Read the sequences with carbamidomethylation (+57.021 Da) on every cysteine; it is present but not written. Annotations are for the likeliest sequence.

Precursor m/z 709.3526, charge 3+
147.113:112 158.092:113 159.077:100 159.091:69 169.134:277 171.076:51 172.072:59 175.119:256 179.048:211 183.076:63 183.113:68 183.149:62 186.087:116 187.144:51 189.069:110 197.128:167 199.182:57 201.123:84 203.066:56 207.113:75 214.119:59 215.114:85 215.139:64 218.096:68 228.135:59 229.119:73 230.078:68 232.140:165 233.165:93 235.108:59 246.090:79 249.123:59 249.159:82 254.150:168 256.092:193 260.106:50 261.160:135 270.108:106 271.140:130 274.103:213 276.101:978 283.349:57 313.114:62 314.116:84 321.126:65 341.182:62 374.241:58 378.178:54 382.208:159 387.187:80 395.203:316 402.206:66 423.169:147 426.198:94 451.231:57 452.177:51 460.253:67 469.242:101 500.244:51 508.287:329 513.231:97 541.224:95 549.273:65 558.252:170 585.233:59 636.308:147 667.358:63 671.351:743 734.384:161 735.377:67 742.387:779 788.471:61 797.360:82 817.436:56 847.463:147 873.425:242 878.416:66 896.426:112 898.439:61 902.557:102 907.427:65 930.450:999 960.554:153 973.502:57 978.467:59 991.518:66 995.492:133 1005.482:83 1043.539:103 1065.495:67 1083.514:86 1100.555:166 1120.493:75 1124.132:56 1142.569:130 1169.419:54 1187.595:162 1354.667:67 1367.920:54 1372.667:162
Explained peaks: {"y1": 175.12, "y2": 232.14, "y3": 395.20, "y4": 508.29, "y5": 671.35, "y6": 742.39, "y7": 873.43, "y8": 930.45, "y9": 1043.54, "y10": 1100.56, "y11": 1187.60, "y13": 1372.67, "b2": 159.08, "b3": 274.10, "b4": 387.19, "b6": 558.25, "b12": 1083.51, "y1-NH3": 158.09, "y2-NH3": 215.11, "y3-NH3": 378.18, "y13-H2O": 1354.67, "b3-H2O": 256.09, "b5-H2O": 426.20, "b6-NH3": 541.22, "b12-H2O": 1065.50, "int. PV-CO": 169.13, "int. GN": 172.07, "int. GQ": 186.09, "int. GM": 189.07, "int. PV": 197.13, "int. DL-CO": 201.12, "int. SD": 203.07, "int. AY-CO": 207.11, "int. GLG": 228.14, "int. DL": 229.12, "int. AY": 235.11, "int. PVG": 254.15, "int. GMA": 260.11, "int. LGNP": 382.21, "int. GMAY": 423.17, "int. PVGQS": 469.24}
Peptide candidates:
#1 ASDLGNPVGQSGLGMAYLYGR	99%
Modifications: none
Chemical formula: C92H144N26O30S
Theoretical neutral mass: 2125.0262 Da
Mass error: +4.6 ppm
Share of listed intensity explained: 57%
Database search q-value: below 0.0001
Observed mass: 2125.036 Da
Residues the ladder does not order: A1-S2, G5-N6, P7-V8, G9-Q10

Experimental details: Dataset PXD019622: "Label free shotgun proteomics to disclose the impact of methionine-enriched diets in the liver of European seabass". The origin of the sample is Dicentrarchus labrax. Recorded for this sample: material: liver; time: 85 days of feeding. Enzyme used for proteolysis: trypsin. These spectra were measured on Q Exactive.